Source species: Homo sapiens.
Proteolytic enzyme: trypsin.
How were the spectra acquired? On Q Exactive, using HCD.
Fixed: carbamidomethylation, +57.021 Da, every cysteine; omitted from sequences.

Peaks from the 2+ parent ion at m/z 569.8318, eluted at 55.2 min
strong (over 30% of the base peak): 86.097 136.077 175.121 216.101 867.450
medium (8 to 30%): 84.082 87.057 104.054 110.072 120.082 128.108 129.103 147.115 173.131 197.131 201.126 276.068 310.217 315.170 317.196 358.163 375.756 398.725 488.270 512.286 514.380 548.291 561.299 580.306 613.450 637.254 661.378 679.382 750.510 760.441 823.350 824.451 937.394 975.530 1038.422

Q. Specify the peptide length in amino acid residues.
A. It contains 9 residues.

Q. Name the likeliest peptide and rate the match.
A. DCIHVLLIR
Match confidence: 99%

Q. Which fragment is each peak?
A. immonium L/I (86.10) | y1+ (175.12) | y6+ (750.51) | b2+ (276.07) | y5+ (613.45) | immonium H (110.07) | y6++ (375.76) | y4+ (514.38)